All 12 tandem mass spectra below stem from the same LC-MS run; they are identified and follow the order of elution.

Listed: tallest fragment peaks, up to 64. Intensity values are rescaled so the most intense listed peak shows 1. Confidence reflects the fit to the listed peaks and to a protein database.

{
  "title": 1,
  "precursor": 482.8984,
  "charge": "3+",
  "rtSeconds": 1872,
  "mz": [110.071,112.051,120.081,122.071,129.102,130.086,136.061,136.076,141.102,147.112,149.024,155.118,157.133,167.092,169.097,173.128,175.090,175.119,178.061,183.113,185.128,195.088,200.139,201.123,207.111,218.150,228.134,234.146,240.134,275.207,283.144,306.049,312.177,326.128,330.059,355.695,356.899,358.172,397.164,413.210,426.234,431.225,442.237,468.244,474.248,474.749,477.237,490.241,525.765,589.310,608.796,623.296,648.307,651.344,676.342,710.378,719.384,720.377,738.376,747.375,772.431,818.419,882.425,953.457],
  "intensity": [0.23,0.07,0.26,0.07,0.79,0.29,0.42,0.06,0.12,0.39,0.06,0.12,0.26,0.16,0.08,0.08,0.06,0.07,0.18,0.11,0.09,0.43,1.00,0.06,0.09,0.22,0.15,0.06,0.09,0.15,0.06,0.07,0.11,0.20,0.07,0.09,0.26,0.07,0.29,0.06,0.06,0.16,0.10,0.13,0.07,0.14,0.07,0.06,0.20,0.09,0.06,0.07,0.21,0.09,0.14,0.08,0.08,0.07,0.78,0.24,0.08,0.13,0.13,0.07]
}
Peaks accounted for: 129.102 y1-H2O; 195.088 b2; 147.112 y1; 397.164 b4; 130.086 y1-NH3; 120.081 immonium F; 110.071 immonium H; 525.765 y10(2+); 326.128 b3; 167.092 a2; 468.244 y4; 882.425 y8; 240.134 internal APA; 355.695 y6(2+); 710.378 y6; 953.457 y9; 477.237 y9(2+); 358.172 internal N[Deamidated]NK; 413.210 y7(2+); 234.146 y2
Proposed peptide: GHMAPAGN[Deamidated]NKFSSK
Assignment confidence: good, 95%
Other candidates: none found
Formula: C61H95N19O20S

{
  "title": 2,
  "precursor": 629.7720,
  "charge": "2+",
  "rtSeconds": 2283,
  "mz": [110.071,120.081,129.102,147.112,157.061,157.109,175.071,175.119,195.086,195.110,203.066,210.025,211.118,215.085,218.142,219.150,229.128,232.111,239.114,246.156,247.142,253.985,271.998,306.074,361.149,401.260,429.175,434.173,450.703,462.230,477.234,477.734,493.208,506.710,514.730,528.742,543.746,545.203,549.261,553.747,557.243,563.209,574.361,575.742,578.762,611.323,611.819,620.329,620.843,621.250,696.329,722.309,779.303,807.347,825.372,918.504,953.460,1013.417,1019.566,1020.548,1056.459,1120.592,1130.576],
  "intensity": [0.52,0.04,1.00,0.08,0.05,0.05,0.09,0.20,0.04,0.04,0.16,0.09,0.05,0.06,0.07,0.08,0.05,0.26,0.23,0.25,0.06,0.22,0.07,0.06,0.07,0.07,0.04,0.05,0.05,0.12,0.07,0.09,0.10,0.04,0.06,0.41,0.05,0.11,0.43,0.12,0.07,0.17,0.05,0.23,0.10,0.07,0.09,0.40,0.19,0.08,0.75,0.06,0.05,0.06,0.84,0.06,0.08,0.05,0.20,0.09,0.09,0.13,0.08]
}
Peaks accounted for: 825.372 y7; 696.329 y6; 549.261 y5; 528.742 y9(2+); 232.111 internal CK; 246.156 y2; 175.119 y1; 563.209 b5; 203.066 b2; 462.230 y4; 545.203 b5-H2O; 175.071 a2; 953.460 y8; 477.234 y8(2+); 306.074 b3; 229.128 y2-NH3; 434.173 b4; 779.303 b7-H2O; 157.109 y1-H2O; 120.081 immonium F
Proposed peptide: SDCKEFSSEAR
Assignment confidence: firm, 99%
Other candidates: none found
Formula: C50H79N15O21S

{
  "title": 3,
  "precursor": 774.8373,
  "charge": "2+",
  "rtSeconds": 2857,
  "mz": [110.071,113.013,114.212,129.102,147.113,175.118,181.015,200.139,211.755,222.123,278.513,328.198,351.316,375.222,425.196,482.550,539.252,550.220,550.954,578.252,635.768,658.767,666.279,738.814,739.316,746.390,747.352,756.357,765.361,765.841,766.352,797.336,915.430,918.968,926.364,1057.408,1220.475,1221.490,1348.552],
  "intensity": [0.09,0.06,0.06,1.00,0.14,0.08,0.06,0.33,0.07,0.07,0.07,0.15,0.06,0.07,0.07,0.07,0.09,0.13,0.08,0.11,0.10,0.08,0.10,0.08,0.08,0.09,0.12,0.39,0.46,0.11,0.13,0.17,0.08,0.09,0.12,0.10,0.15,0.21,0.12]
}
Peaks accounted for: 129.102 y1-H2O; 200.139 b2; 797.336 y6; 328.198 b3; 1220.475 y9; 147.113 y1; 1348.552 y10; 926.364 y7; 1057.408 y8; 539.252 y4; 739.316 y11(2+) M+1; 738.814 y11(2+); 425.196 y3
Proposed peptide: AKQYMEEENYDK selected as M+1
Assignment confidence: firm, 99%
Other candidates: none found
Formula: C66H98N16O25S

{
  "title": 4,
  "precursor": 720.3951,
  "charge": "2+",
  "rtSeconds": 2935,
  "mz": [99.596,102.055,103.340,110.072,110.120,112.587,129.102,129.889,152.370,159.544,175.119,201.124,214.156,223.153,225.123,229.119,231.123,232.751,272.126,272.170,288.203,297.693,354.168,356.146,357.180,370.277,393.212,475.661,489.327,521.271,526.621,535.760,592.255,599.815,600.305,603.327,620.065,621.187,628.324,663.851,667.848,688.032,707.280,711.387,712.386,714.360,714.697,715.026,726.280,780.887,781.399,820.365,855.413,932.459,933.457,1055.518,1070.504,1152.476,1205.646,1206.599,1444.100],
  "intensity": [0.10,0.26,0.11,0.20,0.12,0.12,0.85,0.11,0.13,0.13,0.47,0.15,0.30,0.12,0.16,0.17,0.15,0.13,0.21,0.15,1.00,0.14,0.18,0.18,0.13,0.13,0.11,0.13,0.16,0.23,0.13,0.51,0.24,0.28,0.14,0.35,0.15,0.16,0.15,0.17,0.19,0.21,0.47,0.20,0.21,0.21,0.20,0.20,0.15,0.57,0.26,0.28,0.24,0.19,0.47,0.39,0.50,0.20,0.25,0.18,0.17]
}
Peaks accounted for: 535.760 y9(2+); 1070.504 y9; 175.119 y1; 933.457 y8; 707.280 y6; 820.365 y7; 599.815 y10(2+); 592.255 y5; 711.387 prec-H2O(2+); 110.072 immonium H; 663.851 y11(2+); 489.327 b4-H2O; 370.277 b3
Proposed peptide: IKKHLLN[Deamidated]GDNMR
Assignment confidence: firm, 98%
Other candidates: none found
Formula: C61H106N20O18S

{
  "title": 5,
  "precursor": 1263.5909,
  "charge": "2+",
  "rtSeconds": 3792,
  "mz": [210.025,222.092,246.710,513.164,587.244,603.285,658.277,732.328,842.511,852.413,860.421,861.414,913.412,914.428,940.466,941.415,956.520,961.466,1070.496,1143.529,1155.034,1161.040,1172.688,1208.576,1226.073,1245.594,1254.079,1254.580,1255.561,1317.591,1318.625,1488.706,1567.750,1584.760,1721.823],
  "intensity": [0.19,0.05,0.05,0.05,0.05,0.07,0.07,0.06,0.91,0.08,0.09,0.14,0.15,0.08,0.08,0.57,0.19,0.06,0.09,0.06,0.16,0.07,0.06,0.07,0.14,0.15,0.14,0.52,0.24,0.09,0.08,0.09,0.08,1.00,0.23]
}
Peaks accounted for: 1584.760 y15; 941.415 b9; 1254.580 prec-NH3(2+); 1721.823 y16; 861.414 y16(2+); 1254.079 prec-H2O(2+); 1317.591 y12; 860.421 y7; 1567.750 y15-NH3; 852.413 y16-H2O(2+); 1161.040 b22(2+); 1208.576 b12; 603.285 y5; 732.328 y6; 1143.529 y10; 587.244 b6-H2O
Proposed peptide: SEGLSMAQHPGLSSGPEKERQNEG selected as M+1
Assignment confidence: good, 90%
Other candidates: none found
Formula: C102H165N33O40S

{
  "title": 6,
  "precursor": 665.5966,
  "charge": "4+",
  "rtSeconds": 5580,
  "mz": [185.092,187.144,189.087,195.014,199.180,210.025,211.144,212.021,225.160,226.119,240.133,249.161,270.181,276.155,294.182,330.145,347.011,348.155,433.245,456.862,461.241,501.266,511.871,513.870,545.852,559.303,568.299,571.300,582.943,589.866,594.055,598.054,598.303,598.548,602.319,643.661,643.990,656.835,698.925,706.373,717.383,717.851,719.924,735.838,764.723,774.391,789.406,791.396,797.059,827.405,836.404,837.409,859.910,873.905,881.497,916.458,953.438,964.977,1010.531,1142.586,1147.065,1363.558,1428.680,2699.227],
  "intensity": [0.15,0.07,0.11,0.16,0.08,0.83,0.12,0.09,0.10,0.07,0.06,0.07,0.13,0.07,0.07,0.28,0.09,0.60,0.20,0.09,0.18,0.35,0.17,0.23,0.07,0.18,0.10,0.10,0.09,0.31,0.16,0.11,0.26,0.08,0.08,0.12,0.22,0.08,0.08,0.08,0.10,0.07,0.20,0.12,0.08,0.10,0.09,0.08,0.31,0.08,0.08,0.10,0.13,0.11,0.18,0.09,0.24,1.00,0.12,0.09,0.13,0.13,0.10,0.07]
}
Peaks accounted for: 964.977 y16(2+); 348.155 internal PSY; 501.266 y4; 797.059 y20(3+); 330.145 internal PSY-H2O; 598.303 y20(4+) M+1; 643.990 y16(3+) M+1; 461.241 internal PSYI; 859.910 y14(2+); 1363.558 y11; 270.181 b3; 643.661 y16(3+); 598.054 y20(4+); 837.409 y7 M+1; 916.458 y15(2+); 836.404 y7; 602.319 y5; 764.723 y19(3+); 276.155 y2
Proposed peptide: AVVPSYIPLVKKHC[Carbamidomethyl]DDSFTPQEK selected as M+1
Assignment confidence: good, 90%
Other candidates: none found
Formula: C120H188N30O36S

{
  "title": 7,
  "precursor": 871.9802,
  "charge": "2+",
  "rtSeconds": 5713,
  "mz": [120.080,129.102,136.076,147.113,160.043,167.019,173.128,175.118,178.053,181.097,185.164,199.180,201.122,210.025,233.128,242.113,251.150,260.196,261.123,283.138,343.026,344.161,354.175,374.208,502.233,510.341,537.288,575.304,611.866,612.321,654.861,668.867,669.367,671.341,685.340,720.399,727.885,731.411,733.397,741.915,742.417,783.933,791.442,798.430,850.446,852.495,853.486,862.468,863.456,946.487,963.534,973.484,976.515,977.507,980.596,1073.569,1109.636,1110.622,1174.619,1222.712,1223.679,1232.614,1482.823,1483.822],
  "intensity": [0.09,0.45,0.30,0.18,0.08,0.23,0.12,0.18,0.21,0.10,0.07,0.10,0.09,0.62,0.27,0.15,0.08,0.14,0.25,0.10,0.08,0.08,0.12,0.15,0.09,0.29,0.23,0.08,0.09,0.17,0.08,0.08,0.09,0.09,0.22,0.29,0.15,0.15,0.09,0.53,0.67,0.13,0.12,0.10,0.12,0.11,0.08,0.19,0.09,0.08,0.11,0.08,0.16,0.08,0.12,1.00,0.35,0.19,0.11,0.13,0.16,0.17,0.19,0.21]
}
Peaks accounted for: 742.417 y12(2+) M+1; 741.915 y12(2+); 129.102 y1-H2O; 1109.636 y9; 136.076 immonium Y; 510.341 y4; 685.340 b12(2+); 1483.822 y12 M+1; 1482.823 y12; 862.468 prec-H2O(2+); 147.113 y1; 1232.614 b11; 242.113 b3-H2O; 374.208 internal PYI; 260.196 y2; 1222.712 y10; 783.933 y13-NH3(2+); 980.596 y8; 852.495 y7; 798.430 b14(2+); 733.397 y12-NH3(2+); 611.866 y10(2+); 502.233 b5-H2O
Proposed peptide: ASTPYIEKQVDHLIK selected as M+1
Assignment confidence: firm, 99%
Other candidates: none found
Formula: C79H128N20O24

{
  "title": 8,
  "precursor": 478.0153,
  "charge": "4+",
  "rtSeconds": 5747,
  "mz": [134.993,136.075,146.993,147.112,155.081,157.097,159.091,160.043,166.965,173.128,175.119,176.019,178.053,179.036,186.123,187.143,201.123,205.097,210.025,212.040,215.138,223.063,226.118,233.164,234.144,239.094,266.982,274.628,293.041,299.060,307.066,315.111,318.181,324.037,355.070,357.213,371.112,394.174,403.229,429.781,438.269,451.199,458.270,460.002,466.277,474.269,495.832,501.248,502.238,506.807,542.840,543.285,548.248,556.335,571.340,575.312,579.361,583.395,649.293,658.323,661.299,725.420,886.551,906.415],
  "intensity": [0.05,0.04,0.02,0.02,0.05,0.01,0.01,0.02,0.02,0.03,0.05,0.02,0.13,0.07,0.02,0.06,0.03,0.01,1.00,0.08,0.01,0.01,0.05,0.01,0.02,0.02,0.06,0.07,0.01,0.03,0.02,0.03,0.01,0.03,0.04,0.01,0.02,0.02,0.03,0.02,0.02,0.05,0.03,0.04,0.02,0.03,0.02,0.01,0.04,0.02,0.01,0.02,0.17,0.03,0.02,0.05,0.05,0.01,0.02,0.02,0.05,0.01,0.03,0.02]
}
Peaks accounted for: 548.248 y5; 274.628 y5(2+); 451.199 y4; 502.238 y10-H2O(2+); 556.335 b12(2+); 886.551 b9; 147.112 y1; 649.293 y6; 234.144 y2; 906.415 y9-H2O; 394.174 y3; 186.123 b2; 583.395 b6
Proposed peptide: GKKGVLFGVPGAFTPGC[Carbamidomethyl]SK selected as M+2
Assignment confidence: good, 90%
Other candidates: none found
Formula: C87H139N23O23S

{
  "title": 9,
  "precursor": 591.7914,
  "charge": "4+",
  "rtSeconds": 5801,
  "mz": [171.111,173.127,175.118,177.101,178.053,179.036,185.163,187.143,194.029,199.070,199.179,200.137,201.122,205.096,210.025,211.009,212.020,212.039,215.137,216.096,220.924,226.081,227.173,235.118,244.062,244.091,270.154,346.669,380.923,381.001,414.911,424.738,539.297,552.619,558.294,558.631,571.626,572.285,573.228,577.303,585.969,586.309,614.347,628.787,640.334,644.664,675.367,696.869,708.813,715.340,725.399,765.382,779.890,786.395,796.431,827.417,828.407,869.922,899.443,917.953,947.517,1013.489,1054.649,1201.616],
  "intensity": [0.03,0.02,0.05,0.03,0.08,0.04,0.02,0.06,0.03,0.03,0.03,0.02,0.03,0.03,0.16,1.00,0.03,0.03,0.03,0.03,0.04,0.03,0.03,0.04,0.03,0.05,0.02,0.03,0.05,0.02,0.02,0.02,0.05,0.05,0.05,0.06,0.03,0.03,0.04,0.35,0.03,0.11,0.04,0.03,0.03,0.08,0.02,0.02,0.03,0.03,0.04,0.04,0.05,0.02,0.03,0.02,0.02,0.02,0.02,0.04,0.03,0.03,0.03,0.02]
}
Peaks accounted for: 539.297 y4; 175.118 y1; 725.399 y6; 796.431 y7; 628.787 y11(2+); 177.101 a2; 1013.489 y9; 205.096 b2; 270.154 y4(2+); 899.443 y8
Proposed peptide: FGPDTQHLVLNENCASVHNLR
Assignment confidence: good, 90%
Other candidates: none found
Formula: C101H158N32O32S

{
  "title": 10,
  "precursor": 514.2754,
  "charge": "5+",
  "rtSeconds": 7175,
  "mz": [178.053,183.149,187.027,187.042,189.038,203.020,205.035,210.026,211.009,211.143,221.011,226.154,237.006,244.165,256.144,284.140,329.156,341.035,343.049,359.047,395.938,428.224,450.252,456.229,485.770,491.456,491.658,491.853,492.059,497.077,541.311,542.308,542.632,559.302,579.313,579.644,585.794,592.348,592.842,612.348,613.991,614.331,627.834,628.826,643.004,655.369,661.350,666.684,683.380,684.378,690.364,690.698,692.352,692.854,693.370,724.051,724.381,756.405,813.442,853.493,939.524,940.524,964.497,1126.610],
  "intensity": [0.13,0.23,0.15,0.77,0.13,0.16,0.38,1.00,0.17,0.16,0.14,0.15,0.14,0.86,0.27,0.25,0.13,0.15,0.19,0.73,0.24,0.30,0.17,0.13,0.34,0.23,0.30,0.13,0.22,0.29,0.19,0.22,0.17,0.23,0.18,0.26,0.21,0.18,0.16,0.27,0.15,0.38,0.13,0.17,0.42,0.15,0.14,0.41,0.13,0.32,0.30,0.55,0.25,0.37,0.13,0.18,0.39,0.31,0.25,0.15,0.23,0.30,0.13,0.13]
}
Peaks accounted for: 690.698 y18(3+) M+1; 643.004 y16(3+); 666.684 y17(3+); 724.381 y19(3+) M+1; 614.331 y15(3+) M+1; 692.854 y11(2+) M+1; 485.770 y8(2+); 756.405 y12(2+); 491.658 y21(5+) M+1; 690.364 y18(3+); 692.352 y11(2+); 183.149 a2; 491.456 y21(5+); 559.302 y9(2+); 492.059 y21(5+) M+3; 542.308 y13(3+); 724.051 y19(3+); 450.252 y7(2+); 211.143 b2; 613.991 y15(3+); 491.853 y21(5+) M+2; 627.834 y10(2+)
Proposed peptide: IPWTAASSQLKEHFAQFGHVRR selected as M+1
Assignment confidence: firm, 98%
Other candidates: none found
Formula: C117H176N36O30

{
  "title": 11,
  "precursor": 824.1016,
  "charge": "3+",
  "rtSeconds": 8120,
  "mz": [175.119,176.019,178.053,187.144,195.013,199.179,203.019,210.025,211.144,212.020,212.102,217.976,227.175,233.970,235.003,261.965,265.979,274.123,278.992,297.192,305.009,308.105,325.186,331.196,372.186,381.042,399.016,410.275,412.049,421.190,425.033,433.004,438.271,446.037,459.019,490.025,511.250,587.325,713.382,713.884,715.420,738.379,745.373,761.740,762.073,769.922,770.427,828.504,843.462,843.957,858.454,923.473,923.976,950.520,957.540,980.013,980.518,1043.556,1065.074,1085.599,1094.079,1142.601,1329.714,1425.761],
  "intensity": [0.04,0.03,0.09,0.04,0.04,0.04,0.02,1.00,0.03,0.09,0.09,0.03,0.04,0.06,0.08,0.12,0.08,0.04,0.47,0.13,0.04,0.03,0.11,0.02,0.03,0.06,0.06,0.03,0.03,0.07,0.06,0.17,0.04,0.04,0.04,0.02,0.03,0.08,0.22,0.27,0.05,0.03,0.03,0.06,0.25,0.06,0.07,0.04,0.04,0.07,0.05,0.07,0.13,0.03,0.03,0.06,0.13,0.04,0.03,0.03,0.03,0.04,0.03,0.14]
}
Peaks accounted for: 713.884 y12(2+) M+1; 762.073 y20(3+) M+1; 713.382 y12(2+); 1425.761 y12; 923.976 y15(2+) M+1; 980.518 y16(2+) M+1; 587.325 y5; 923.473 y15(2+); 770.427 y13(2+) M+1; 843.957 y14(2+) M+1; 980.013 y16(2+); 761.740 y20(3+); 769.922 y13(2+); 715.420 y6; 843.462 y14(2+); 175.119 y1; 828.504 y7; 511.250 b6; 957.540 y8; 1065.074 y18(2+); 1085.599 y9
Proposed peptide: GEPGGILC[Carbamidomethyl]FLPGWQEIKGVQQR selected as M+1
Assignment confidence: good, 90%
Other candidates: none found
Formula: C111H173N31O31S

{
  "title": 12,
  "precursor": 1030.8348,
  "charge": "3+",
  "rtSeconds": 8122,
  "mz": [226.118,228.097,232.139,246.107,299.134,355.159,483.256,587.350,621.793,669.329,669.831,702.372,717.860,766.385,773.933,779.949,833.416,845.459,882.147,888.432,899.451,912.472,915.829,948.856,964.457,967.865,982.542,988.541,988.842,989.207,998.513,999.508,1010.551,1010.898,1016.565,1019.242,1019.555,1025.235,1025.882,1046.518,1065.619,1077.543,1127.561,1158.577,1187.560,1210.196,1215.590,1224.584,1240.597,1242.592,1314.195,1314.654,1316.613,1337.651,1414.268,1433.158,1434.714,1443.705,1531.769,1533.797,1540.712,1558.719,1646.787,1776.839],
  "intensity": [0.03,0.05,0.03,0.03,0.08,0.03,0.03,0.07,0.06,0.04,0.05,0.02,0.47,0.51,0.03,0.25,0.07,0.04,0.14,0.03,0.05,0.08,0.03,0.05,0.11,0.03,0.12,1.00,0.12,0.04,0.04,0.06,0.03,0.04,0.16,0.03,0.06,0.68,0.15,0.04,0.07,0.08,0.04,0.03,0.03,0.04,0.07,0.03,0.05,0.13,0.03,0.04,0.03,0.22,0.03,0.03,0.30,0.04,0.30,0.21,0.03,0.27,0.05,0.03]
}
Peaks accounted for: 766.385 y13(2+); 717.860 y12(2+); 1434.714 y12; 1531.769 y13; 1558.719 b15; 1337.651 y11; 964.457 y8; 912.472 b9; 1077.543 y9; 299.134 b4-H2O; 833.416 y7; 1215.590 b12; 587.350 y5; 999.508 b10; 228.097 b3-H2O; 1240.597 y10; 1646.787 y14; 669.831 y11(2+) M+1; 1443.705 b14; 1314.654 b13; 669.329 y11(2+); 226.118 internal PQ; 888.432 y15(2+); 1540.712 b15-H2O; 483.256 internal PQEK; 232.139 y2; 246.107 b3; 1316.613 b24(2+); 355.159 internal PQE; 702.372 y6
Proposed peptide: SASAPQEKLSSEVEDPPPYLMMDELLGR selected as M+1
Assignment confidence: firm, 99%
Other candidates: none found
Formula: C133H213N33O47S2

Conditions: Species in the dataset: Homo sapiens and Mus musculus. Proteins were subjected to digestion with trypsin. Measured on Q Exactive.